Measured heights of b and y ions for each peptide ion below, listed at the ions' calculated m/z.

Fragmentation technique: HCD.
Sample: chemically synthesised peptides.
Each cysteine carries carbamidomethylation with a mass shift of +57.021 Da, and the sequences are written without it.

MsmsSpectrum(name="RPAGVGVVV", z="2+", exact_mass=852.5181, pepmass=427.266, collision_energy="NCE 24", mz=[118.086,217.155,319.193,368.727,538.310,637.378,736.446], i=[0.25,0.39,0.20,0.11,0.11,1.00,0.28], label=["y1","y2","b7^2","b8^2","b6","b7","b8"])

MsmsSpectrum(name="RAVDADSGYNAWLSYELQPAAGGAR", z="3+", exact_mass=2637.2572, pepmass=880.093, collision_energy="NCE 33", mz=[175.119,360.199,431.236,442.241,525.236,560.755,599.326,628.305,653.794,710.336,727.385,772.358,840.469,935.422,969.511,1049.465,1063.500,1120.502,1132.575,1219.607,1306.581,1332.691,1419.665], i=[0.32,0.10,0.06,0.09,0.08,0.26,1.00,0.10,0.08,0.09,0.34,0.09,0.32,0.09,0.20,0.14,0.17,0.45,0.20,0.49,0.16,0.19,0.11], label=["y1","y4","y5","b4","b10^2","b11^2","y7","b6","b12^2","b13^2","y8","b8","y9","b9","y10","b10","y20^2","b11","y11","y12","b12","y13","b13"])

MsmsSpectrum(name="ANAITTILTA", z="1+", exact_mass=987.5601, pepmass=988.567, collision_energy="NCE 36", mz=[186.087,191.103,257.124,370.208,471.256,572.304,685.388], i=[0.63,0.04,1.00,0.31,0.10,0.08,0.03], label=["b2","y2","b3","b4","b5","b6","b7"])

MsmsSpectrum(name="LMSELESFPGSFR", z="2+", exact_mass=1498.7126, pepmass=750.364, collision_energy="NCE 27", mz=[175.119,245.132,322.187,332.164,409.219,461.206,466.241,563.294,574.291,703.333,710.362,790.365,797.394,926.437,937.434,1039.521,1168.563,1255.595], i=[0.16,0.28,0.03,0.10,0.04,0.24,0.06,1.00,0.07,0.05,0.37,0.04,0.77,0.82,0.05,0.47,0.15,0.74], label=["y1","b2","y2","b3","y3","b4","y4","y5","b5","b6","y6","b7","y7","y8","b8","y9","y10","y11"])